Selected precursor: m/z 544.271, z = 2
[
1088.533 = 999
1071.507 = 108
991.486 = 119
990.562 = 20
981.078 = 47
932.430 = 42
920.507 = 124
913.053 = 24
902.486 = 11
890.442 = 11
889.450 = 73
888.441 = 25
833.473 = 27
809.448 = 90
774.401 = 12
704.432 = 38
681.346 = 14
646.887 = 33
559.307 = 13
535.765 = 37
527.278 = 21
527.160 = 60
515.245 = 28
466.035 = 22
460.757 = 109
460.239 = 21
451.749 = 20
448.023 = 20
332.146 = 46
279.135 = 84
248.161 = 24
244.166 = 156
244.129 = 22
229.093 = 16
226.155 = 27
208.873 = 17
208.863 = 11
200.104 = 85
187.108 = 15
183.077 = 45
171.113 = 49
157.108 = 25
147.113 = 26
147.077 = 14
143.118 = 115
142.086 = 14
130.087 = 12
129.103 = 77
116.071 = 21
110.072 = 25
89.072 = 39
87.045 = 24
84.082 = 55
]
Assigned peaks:
147.113 → y1 +K
244.166 → y2 +P
460.239 → y4 +TD
559.307 → y5 +V
774.401 → y7 +NT
888.441 → y8 +N
200.104 → b2 +AQ
129.103 → y1-H2O
130.087 → y1-NH3
226.155 → y2-H2O
183.077 → b2-NH3
535.765 → parent-NH3++
84.082 → imm K-NH3
Top hit: AQNNTVTDPK
Probability correct: 90%
Not ruled out: none
PTMs: none | Explained intensity: 18% | Organism: Homo sapiens | Observed mass: 1086.527 Da | Order taken from the database: A1-Q2, N4-T5, T7-D8

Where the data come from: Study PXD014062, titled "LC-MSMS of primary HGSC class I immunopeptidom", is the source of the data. The sample is from Homo sapiens. Conditions of this sample: material: ovarian tumor tissue; clinical group: high-grade serous ovarian carcinoma; extract: MHC class I immunoprecipitated peptides (W6/32). The experiment did not involve protease digestion of the sample. MS used: Q Exactive HF.